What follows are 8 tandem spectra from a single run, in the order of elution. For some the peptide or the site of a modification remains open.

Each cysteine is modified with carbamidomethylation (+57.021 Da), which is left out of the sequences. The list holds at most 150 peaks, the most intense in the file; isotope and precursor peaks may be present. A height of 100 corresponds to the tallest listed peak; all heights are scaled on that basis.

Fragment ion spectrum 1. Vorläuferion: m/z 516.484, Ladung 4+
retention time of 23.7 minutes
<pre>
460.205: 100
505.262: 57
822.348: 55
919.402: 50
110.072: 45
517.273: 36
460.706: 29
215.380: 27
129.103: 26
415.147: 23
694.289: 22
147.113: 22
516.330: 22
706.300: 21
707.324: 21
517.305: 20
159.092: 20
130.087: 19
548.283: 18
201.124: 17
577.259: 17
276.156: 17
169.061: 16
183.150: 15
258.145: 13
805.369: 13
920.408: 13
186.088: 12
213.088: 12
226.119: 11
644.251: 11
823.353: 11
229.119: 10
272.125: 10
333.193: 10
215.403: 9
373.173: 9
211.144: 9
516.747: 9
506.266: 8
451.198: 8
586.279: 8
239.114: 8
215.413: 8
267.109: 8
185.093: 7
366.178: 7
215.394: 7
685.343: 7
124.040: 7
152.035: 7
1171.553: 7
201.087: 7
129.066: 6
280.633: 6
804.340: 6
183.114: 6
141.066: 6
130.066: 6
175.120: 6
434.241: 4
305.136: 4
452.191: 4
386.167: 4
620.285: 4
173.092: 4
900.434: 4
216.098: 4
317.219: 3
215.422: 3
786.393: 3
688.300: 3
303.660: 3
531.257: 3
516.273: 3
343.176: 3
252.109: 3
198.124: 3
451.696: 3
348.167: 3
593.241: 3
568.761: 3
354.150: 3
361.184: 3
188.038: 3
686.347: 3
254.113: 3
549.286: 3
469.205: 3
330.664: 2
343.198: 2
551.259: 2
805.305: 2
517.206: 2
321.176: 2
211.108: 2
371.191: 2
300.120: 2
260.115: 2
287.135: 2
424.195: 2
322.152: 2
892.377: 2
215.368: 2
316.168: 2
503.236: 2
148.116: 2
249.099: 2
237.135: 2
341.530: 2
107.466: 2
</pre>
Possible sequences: {"GQHEVHGM[Oxidation]P[Oxidation]SANTHNTWK": "70%"}
Matched peaks: 147.113 y1, 333.193 y2, 434.241 y3, 548.283 y4, 685.343 y5, 343.176 y5²⁺, 229.119 y5³⁺, 786.393 y6, 900.434 y7, 1171.553 y10, 586.279 y10²⁺, 186.088 b2, 452.191 b4, 551.259 b5, 373.173 b7²⁺, 892.377 b8, 460.205 b13³⁺, 129.103 y1-H2O, 130.087 y1-NH3, 316.168 y2-NH3, 531.257 y4-NH3, 169.061 b2-NH3, 305.136 b3-H2O, 424.195 a4, 254.113 int. P[Oxidation]SA-H2O, 272.125 int. P[Oxidation]SA, 287.135 int. ANT, 348.167 int. HEV-H2O, 366.178 int. HEV, 386.167 int. P[Oxidation]SAN, 503.236 int. HEVH, 110.072 Imm-H, 159.092 Imm-W, 148.116 y1 13C, 549.286 y4 13C, 686.347 y5 13C

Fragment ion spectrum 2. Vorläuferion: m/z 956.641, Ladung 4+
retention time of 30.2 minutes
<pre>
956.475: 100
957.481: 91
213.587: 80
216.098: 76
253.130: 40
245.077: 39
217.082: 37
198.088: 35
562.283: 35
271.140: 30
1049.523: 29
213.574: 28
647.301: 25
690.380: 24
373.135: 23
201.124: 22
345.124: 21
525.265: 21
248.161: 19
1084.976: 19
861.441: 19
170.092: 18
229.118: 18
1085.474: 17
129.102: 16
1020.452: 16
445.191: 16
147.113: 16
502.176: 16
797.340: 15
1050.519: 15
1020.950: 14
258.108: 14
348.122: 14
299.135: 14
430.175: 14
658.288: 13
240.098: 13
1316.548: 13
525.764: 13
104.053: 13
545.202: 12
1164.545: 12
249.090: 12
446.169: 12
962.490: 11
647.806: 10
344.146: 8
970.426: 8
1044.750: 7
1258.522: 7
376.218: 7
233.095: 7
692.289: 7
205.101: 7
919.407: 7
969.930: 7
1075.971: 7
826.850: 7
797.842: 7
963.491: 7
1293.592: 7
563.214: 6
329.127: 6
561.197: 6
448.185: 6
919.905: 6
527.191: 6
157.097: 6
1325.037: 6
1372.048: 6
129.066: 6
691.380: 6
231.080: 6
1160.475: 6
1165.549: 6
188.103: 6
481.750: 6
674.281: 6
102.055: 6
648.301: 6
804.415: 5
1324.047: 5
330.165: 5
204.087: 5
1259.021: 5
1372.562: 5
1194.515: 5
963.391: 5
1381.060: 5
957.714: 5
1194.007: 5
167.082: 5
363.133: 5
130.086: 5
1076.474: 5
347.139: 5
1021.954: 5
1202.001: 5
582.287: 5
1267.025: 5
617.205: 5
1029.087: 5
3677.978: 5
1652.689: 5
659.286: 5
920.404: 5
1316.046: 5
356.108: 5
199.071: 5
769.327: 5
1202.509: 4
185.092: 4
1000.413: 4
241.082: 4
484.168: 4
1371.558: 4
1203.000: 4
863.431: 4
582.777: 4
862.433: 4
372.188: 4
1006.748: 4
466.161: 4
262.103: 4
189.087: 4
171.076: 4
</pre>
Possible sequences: {"GGTMTDLDEQEDESM[Oxidation]ETTGKDEDEN[Deamidated]STGNKGEQTK": "95%"}
Matched peaks: 147.113 y1, 248.161 y2, 376.218 y3, 562.283 y5, 690.380 y6, 804.415 y7, 861.441 y8, 962.490 y9, 481.750 y9²⁺, 1049.523 y10, 525.265 y10²⁺, 1164.545 y11, 582.777 y11²⁺, 1293.592 y12, 647.301 y12²⁺, 769.327 y14²⁺, 1652.689 y15, 826.850 y15²⁺, 919.407 y17²⁺, 969.930 y18²⁺, 1020.452 y19²⁺, 1084.976 y20²⁺, 1202.001 y22²⁺, 1324.047 y24²⁺, 216.098 b3, 347.139 b4, 448.185 b5, 563.214 b6, 129.102 y1-H2O, 130.086 y1-NH3, 1075.971 y20-H2O²⁺, 198.088 b3-H2O, 329.127 b4-H2O, 430.175 b5-H2O, 545.202 b6-H2O, 658.288 b7-H2O, 188.103 a3, 171.076 int. ST-H2O, 189.087 int. ST, 199.071 int. TD-H2O, 201.124 int. DL-CO, 205.101 int. TM-CO, 217.082 int. TD, 229.118 int. DL, 233.095 int. TM, 240.098 int. EQ-H2O, 245.077 int. DE, 258.108 int. EQ, 330.165 int. TDL, 344.146 int. DLD, 348.122 int. MTD, 373.135 int. DEQ, 445.191 int. TDLD, 502.176 int. DEQE, 102.055 Imm-E, 104.053 Imm-M, 525.764 y10²⁺ 13C, 647.806 y12²⁺ 13C, 659.286 b7-H2O 13C, 691.380 y6 13C, 919.905 y17²⁺ 13C, 920.404 y17²⁺ 13C2, 963.491 y9 13C, 970.426 y18²⁺ 13C, 1020.950 y19²⁺ 13C, 1050.519 y10 13C, 1076.474 y20-H2O²⁺ 13C, 1085.474 y20²⁺ 13C, 1165.549 y11 13C, 1202.509 y22²⁺ 13C, 1203.000 y22²⁺ 13C2

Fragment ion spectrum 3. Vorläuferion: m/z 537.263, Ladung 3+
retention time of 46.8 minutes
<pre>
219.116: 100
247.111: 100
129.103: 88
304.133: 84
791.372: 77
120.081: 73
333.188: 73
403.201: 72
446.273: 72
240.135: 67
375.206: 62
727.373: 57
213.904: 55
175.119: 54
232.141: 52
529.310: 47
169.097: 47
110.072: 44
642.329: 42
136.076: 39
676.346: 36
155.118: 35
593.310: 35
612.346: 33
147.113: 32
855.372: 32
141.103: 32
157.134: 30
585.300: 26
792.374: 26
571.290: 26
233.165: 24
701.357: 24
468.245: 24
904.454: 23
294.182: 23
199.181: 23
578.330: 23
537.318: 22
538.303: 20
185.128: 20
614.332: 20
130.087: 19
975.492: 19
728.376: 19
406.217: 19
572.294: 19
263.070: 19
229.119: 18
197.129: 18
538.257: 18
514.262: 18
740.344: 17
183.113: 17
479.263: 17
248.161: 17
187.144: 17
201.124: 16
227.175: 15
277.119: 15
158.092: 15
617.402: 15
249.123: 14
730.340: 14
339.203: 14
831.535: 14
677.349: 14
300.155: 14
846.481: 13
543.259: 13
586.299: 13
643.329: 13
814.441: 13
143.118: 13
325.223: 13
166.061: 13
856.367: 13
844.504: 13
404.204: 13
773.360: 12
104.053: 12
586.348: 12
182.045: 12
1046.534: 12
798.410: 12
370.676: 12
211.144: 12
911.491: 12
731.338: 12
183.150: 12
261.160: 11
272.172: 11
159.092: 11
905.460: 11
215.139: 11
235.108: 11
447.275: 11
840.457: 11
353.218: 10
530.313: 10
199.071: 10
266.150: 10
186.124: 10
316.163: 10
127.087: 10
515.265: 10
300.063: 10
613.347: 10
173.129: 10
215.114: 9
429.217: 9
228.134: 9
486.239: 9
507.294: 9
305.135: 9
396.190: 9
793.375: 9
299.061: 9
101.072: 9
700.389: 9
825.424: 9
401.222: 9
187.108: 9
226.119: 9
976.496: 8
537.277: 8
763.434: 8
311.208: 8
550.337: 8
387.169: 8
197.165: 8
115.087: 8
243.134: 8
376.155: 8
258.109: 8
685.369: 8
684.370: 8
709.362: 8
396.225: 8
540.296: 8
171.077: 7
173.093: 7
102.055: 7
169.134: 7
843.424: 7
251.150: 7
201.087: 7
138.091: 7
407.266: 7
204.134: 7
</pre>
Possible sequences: {"M[Oxidation]VGVPAALDM[Dioxidation]MLTGR": "50%", "M[Oxidation]VGVPAALDMM[Dioxidation]LTGR": "40%"}
The fragments leave the site open.
Matched peaks (top candidate): 175.119 y1, 232.141 y2, 333.188 y3, 446.273 y4, 740.344 y6, 370.676 y6²⁺, 855.372 y7, 247.111 b2, 304.133 b3, 403.201 b4, 571.290 b6, 642.329 b7, 158.092 y1-NH3, 215.114 y2-NH3, 316.163 y3-NH3, 183.113 b2-CH4SO, 240.135 b3-CH4SO, 339.203 b4-CH4SO, 507.294 b6-CH4SO, 578.330 b7-CH4SO, 219.116 a2, 375.206 a4, 614.332 a7, 300.155 int. ALD, 353.218 int. VGVP, 468.245 int. PAALD, 104.053 Imm-M, 305.135 b3 13C, 404.204 b4 13C, 447.275 y4 13C, 572.294 b6 13C, 643.329 b7 13C

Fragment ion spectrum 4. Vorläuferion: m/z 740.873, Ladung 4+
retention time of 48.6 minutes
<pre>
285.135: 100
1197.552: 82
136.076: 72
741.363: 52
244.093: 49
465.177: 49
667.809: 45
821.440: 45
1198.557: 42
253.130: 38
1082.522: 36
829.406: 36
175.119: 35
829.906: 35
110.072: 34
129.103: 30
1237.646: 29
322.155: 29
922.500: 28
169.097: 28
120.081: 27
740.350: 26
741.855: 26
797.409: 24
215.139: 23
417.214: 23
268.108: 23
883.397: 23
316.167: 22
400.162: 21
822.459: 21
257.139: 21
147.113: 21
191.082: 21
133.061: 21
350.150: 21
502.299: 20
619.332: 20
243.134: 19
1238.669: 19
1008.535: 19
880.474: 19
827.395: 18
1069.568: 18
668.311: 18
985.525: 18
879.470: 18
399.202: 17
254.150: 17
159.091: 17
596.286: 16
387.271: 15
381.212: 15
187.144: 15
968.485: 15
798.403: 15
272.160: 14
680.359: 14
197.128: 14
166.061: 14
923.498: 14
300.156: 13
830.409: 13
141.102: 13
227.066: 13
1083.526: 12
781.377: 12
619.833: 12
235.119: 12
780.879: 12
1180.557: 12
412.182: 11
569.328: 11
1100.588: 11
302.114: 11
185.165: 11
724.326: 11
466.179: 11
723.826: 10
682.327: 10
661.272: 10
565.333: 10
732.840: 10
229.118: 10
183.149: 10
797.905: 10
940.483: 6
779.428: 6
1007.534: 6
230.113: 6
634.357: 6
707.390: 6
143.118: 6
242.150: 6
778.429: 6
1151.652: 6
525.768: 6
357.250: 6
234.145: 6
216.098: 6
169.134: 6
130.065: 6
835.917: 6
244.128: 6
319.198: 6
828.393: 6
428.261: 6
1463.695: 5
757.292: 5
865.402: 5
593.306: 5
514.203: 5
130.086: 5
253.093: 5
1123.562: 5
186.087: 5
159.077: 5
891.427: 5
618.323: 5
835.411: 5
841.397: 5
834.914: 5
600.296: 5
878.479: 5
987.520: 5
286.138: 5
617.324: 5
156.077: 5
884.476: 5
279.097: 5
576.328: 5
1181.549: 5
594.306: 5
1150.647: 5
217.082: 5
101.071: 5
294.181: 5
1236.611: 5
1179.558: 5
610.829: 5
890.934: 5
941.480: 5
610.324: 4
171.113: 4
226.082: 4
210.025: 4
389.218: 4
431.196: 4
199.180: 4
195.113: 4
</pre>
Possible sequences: {"LMDHVGTEPSIKEDQVIQLM[Oxidation]N[Deamidated]AIFSK": "90%"}
Matched peaks: 147.113 y1, 234.145 y2, 381.212 y3, 565.333 y5, 680.359 y6, 827.395 y7, 940.483 y8, 596.286 b5, 883.397 b8, 1180.557 b11, 129.103 y1-H2O, 130.086 y1-NH3, 525.768 y9-H2O²⁺, 101.071 Imm-Q, 110.072 Imm-H, 120.081 Imm-F, 828.393 y7 13C, 941.480 y8 13C

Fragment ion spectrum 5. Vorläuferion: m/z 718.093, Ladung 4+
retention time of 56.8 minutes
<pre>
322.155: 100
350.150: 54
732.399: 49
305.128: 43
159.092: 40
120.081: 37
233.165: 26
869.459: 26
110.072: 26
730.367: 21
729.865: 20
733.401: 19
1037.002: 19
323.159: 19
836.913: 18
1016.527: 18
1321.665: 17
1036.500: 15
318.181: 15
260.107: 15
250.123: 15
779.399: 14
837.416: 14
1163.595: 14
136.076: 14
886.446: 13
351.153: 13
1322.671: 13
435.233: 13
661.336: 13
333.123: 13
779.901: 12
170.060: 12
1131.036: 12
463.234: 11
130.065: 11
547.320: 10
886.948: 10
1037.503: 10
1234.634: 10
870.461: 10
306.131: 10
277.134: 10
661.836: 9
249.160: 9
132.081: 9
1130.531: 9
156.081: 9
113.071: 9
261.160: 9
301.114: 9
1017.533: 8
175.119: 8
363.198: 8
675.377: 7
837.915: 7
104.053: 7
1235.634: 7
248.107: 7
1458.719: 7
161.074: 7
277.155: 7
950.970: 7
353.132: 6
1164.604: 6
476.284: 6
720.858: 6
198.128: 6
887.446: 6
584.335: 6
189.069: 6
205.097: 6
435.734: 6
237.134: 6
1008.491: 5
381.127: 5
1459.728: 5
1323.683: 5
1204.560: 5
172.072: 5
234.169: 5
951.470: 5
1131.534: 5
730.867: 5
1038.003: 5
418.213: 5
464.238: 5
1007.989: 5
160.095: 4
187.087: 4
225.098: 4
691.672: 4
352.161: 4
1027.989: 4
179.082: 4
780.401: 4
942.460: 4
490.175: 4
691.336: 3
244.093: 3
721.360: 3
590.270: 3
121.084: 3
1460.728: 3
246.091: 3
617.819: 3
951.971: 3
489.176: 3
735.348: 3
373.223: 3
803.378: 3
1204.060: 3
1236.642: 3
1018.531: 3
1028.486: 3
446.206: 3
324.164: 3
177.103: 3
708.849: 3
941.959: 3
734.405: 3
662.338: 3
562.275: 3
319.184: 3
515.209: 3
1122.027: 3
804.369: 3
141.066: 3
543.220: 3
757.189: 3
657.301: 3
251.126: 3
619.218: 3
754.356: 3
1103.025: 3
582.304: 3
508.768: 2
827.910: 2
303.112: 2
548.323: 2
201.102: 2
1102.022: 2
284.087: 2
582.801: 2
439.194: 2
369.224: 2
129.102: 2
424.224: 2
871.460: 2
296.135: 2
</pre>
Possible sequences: {"WYLFGMGNEVDVH[Oxidation]AAFFHGQ[Deamidated]ALTNK": "95%"}
Matched peaks: 261.160 y2, 675.377 y6, 732.399 y7, 869.459 y8, 435.233 y8²⁺, 1016.527 y9, 508.768 y9²⁺, 1163.595 y10, 582.304 y10²⁺, 1234.634 y11, 617.819 y11²⁺, 1458.719 y13, 729.865 y13²⁺, 779.399 y14²⁺, 836.913 y15²⁺, 886.446 y16²⁺, 950.970 y17²⁺, 1007.989 y18²⁺, 1036.500 y19²⁺, 691.336 y19³⁺, 1102.022 y20²⁺, 1130.531 y21²⁺, 1204.060 y22²⁺, 350.150 b2, 463.234 b3, 129.102 y1-H2O, 720.858 y13-H2O²⁺, 827.910 y15-H2O²⁺, 941.959 y17-H2O²⁺, 942.460 y17-NH3²⁺, 1027.989 y19-NH3²⁺, 1122.027 y21-NH3²⁺, 322.155 a2, 161.074 int. GM-CO, 172.072 int. GN, 177.103 int. FG-CO, 189.069 int. GM, 205.097 int. FG, 225.098 int. H[Oxidation]A, 244.093 int. NE, 246.091 int. GMG, 249.160 int. YL-CO, 277.155 int. YL, 296.135 int. H[Oxidation]AA, 301.114 int. GNE, 303.112 int. MGN, 318.181 int. LFG, 424.224 int. YLF, 439.194 int. DVH[Oxidation]A, 104.053 Imm-M, 110.072 Imm-H, 120.081 Imm-F, 136.076 Imm-Y, 159.092 Imm-W, 121.084 Imm-F 13C, 160.095 Imm-W 13C, 319.184 int. LFG 13C, 323.159 a2 13C, 324.164 a2 13C2, 351.153 b2 13C, 435.734 y8²⁺ 13C, 464.238 b3 13C, 582.801 y10²⁺ 13C, 691.672 y19³⁺ 13C, 721.360 y13-H2O²⁺ 13C, 730.367 y13²⁺ 13C, 730.867 y13²⁺ 13C2, 733.401 y7 13C, 734.405 y7 13C2, 779.901 y14²⁺ 13C, 780.401 y14²⁺ 13C2, 837.416 y15²⁺ 13C, 837.915 y15²⁺ 13C2, 870.461 y8 13C, 871.460 y8 13C2, 886.948 y16²⁺ 13C, 887.446 y16²⁺ 13C2, 951.470 y17²⁺ 13C, 951.971 y17²⁺ 13C2, 1008.491 y18²⁺ 13C, 1017.533 y9 13C, 1018.531 y9 13C2, 1028.486 y19-NH3²⁺ 13C, 1037.002 y19²⁺ 13C, 1037.503 y19²⁺ 13C2, 1038.003 y19²⁺ 13C3, 1131.036 y21²⁺ 13C, 1131.534 y21²⁺ 13C2, 1164.604 y10 13C, 1204.560 y22²⁺ 13C, 1235.634 y11 13C, 1236.642 y11 13C2, 1459.728 y13 13C, 1460.728 y13 13C2

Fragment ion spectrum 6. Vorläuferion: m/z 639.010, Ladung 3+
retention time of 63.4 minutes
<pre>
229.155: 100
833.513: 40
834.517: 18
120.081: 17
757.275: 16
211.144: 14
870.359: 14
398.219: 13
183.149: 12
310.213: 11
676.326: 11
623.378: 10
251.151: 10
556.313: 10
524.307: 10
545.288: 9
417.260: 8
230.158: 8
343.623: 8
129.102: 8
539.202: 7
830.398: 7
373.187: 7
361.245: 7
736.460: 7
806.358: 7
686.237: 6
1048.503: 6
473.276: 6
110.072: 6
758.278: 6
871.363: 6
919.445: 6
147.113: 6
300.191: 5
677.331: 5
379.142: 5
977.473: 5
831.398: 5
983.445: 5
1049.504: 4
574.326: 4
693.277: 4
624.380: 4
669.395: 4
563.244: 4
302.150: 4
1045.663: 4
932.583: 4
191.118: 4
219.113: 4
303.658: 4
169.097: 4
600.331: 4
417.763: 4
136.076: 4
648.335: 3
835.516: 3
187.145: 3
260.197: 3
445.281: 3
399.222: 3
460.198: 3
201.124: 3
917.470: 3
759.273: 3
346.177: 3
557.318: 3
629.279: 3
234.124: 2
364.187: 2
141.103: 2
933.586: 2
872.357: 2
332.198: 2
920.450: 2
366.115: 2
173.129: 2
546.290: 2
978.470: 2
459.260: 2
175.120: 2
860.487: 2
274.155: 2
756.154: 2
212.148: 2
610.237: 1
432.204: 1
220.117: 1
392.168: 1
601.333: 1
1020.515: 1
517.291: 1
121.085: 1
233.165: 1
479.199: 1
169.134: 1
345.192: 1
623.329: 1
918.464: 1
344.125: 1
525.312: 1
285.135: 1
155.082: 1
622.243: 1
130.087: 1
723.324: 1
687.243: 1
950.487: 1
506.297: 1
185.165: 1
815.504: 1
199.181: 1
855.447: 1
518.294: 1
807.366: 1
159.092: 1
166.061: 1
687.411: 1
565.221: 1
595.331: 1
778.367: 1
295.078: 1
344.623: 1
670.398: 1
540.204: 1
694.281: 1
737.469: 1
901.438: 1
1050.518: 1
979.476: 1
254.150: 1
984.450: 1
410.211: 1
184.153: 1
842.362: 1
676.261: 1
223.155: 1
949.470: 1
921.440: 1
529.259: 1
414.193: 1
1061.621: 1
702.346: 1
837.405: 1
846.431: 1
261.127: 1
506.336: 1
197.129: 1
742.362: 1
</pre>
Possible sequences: {"MLMM[Dioxidation]M[Oxidation]ALLVPLVYTIK": "35%", "M[Oxidation]LMMM[Dioxidation]ALLVPLVYTIK": "20%", "MLM[Oxidation]M[Dioxidation]MALLVPLVYTIK": "15%", "M[Oxidation]LMM[Dioxidation]MALLVPLVYTIK": "15%"}
The fragments leave the site open.
Matched peaks (top candidate): 147.113 y1, 260.197 y2, 361.245 y3, 524.307 y4, 623.378 y5, 736.460 y6, 833.513 y7, 417.260 y7²⁺, 932.583 y8, 1045.663 y9, 595.331 y15³⁺, 539.202 b4, 686.237 b5, 757.275 b6, 870.359 b7, 983.445 b8, 129.102 y1-H2O, 130.087 y1-NH3, 506.297 y4-H2O, 815.504 y7-H2O, 622.243 b5-CH4SO, 693.277 b6-CH4SO, 806.358 b7-CH4SO, 919.445 b8-CH4SO, 842.362 a7, 310.213 int. LVP, 346.177 int. VYT-H2O, 364.187 int. VYT, 473.276 int. PLVY, 574.326 int. PLVYT, 687.411 int. PLVYTI, 136.076 Imm-Y, 417.763 y7²⁺ 13C, 525.312 y4 13C, 540.204 b4 13C, 624.380 y5 13C, 687.243 b5 13C, 694.281 b6-CH4SO 13C, 737.469 y6 13C, 758.278 b6 13C, 807.366 b7-CH4SO 13C, 834.517 y7 13C, 835.516 y7 13C2, 871.363 b7 13C, 920.450 b8-CH4SO 13C, 933.586 y8 13C, 984.450 b8 13C

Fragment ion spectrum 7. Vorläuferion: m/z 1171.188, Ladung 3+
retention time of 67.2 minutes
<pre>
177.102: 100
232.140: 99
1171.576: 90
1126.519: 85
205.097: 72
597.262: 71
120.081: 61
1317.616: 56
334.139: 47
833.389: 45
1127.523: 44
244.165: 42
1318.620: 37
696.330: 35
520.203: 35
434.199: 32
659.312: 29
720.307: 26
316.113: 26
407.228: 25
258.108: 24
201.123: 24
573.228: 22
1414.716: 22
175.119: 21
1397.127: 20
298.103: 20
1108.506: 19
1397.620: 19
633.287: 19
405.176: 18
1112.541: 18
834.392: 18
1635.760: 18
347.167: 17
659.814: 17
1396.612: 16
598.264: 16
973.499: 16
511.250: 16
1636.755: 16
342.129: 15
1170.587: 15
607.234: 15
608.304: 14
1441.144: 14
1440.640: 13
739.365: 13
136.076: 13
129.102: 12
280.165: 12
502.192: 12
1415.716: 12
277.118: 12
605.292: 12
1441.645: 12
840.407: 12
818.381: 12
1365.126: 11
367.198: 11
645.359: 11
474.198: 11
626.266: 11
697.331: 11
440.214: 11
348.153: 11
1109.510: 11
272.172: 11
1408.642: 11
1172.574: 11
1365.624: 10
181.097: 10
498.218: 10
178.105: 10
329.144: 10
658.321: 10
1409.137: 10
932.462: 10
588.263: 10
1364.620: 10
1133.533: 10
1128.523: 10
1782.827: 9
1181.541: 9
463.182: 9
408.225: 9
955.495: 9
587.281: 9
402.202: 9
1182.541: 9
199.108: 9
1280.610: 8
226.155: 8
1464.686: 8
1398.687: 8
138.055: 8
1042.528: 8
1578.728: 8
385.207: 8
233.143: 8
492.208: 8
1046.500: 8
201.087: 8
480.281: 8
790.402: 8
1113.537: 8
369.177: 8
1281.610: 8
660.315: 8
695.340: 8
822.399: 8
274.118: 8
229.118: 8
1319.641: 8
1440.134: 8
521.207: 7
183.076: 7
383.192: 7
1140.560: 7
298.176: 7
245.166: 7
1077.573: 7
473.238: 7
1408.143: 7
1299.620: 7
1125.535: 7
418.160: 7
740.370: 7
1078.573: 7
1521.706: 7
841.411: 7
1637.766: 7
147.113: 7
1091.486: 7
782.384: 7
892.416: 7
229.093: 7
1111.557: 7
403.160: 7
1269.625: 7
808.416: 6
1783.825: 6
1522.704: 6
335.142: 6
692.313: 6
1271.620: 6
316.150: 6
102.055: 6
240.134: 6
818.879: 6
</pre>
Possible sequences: {"GFEADISPEDLFNM[Oxidation]FFGGGFPSSNVHVYSN[Deamidated]GR": "98%"}
Matched peaks: 175.119 y1, 232.140 y2, 347.167 y3, 434.199 y4, 597.262 y5, 696.330 y6, 833.389 y7, 932.462 y8, 1046.500 y9, 1133.533 y10, 1317.616 y12, 659.312 y12²⁺, 1464.686 y13, 1521.706 y14, 1578.728 y15, 1635.760 y16, 818.381 y16²⁺, 1782.827 y17, 1396.612 y25²⁺, 1440.134 y26²⁺, 205.097 b2, 334.139 b3, 405.176 b4, 520.203 b5, 633.287 b6, 1364.620 y25-CH4SO²⁺, 1408.143 y26-CH4SO²⁺, 502.192 b5-H2O, 177.102 a2, 492.208 a5, 605.292 a6, 183.076 int. EA-H2O, 201.087 int. EA, 201.123 int. IS, 229.118 int. DI, 277.118 int. FE, 280.165 int. ISP-H2O, 298.103 int. EAD-H2O, 298.176 int. ISP, 316.113 int. EAD, 316.150 int. DIS, 342.129 int. PED, 348.153 int. FEA, 463.182 int. FEAD, 102.055 Imm-E, 120.081 Imm-F, 136.076 Imm-Y, 178.105 a2 13C, 233.143 y2 13C, 335.142 b3 13C, 521.207 b5 13C, 598.264 y5 13C, 659.814 y12²⁺ 13C, 660.315 y12²⁺ 13C2, 697.331 y6 13C, 818.879 y16²⁺ 13C, 834.392 y7 13C, 1318.620 y12 13C, 1365.126 y25-CH4SO²⁺ 13C, 1365.624 y25-CH4SO²⁺ 13C2, 1408.642 y26-CH4SO²⁺ 13C, 1409.137 y26-CH4SO²⁺ 13C2, 1440.640 y26²⁺ 13C, 1441.144 y26²⁺ 13C2, 1441.645 y26²⁺ 13C3, 1522.704 y14 13C, 1636.755 y16 13C, 1637.766 y16 13C2, 1783.825 y17 13C

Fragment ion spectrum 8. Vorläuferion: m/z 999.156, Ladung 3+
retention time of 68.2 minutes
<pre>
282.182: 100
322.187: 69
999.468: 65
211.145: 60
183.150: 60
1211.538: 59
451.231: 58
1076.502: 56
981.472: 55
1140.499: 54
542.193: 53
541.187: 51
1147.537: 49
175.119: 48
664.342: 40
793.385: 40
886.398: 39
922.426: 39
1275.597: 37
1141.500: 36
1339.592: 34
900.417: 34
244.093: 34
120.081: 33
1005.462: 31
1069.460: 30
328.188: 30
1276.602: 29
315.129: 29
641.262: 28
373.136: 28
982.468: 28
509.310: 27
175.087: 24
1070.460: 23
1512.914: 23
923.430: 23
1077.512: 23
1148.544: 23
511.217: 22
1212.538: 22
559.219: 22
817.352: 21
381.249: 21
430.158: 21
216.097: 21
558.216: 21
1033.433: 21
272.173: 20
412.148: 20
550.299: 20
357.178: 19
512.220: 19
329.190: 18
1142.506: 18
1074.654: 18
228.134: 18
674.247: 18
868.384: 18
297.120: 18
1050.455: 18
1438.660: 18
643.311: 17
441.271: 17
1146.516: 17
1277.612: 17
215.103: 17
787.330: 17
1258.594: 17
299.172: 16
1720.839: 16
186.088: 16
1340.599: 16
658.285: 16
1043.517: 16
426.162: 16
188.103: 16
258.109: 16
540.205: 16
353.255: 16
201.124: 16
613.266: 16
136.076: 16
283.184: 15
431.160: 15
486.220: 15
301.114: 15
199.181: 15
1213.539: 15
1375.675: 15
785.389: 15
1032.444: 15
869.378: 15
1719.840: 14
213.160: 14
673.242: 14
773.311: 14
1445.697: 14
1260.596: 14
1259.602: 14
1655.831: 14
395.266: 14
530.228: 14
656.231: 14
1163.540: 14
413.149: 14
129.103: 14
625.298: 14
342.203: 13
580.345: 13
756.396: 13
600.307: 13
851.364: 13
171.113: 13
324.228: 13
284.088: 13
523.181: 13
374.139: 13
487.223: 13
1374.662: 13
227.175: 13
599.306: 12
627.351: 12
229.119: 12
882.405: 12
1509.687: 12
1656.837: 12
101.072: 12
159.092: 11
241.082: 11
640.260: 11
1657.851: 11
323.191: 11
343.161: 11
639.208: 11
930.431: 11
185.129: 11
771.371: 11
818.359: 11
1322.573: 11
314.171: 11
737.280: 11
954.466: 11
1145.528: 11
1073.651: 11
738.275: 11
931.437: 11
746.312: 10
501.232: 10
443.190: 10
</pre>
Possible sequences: {"NTW[Oxidation]GDFLEAILPLAVQAAM[Oxidation]EENVEFR": "60%"}
Matched peaks: 175.119 y1, 322.187 y2, 451.231 y3, 550.299 y4, 664.342 y5, 793.385 y6, 922.426 y7, 1069.460 y8, 1140.499 y9, 1211.538 y10, 1339.592 y11, 1438.660 y12, 1719.840 y15, 216.097 b2, 1050.455 b9, 1163.540 b10, 1005.462 y8-CH4SO, 1076.502 y9-CH4SO, 1147.537 y10-CH4SO, 1275.597 y11-CH4SO, 1322.573 y11-NH3, 1374.662 y12-CH4SO, 1445.697 y13-CH4SO, 1655.831 y15-CH4SO, 1032.444 b9-H2O, 1033.433 b9-NH3, 1145.528 b10-H2O, 1146.516 b10-NH3, 188.103 a2, 282.182 int. PLA, 299.172 int. AVQ, 314.171 int. LEA, 324.228 int. ILP, 343.161 int. ENV, 373.136 int. EEN, 381.249 int. PLAV, 395.266 int. AILP, 509.310 int. PLAVQ, 580.345 int. PLAVQA, 101.072 Imm-Q, 120.081 Imm-F, 159.092 Imm-W, 283.184 int. PLA 13C, 323.191 y2 13C, 374.139 int. EEN 13C, 923.430 y7 13C, 1070.460 y8 13C, 1077.512 y9-CH4SO 13C, 1141.500 y9 13C, 1142.506 y9 13C2, 1148.544 y10-CH4SO 13C, 1212.538 y10 13C, 1213.539 y10 13C2, 1276.602 y11-CH4SO 13C, 1277.612 y11-CH4SO 13C2, 1340.599 y11 13C, 1375.675 y12-CH4SO 13C, 1656.837 y15-CH4SO 13C, 1657.851 y15-CH4SO 13C2, 1720.839 y15 13C

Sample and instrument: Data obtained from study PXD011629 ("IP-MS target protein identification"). Monoclonal antibodies were used to immunoprecipitate their target proteins from cell culture extracts, maize or zebrafish tissue lysates. The specific bands, identified by comparison with a negative antibody control on SDS-PAGE and Western blot, were excised and analysed by LC-MS/MS to identify the antigen. The sample: material: SDS-PAGE gel band of immunoprecipitate; treatment: immunoprecipitation with monoclonal antibody; extract: antibody pull-down, in-gel digest. The peptides come from proteins digested with trypsin. Fragmented by HCD.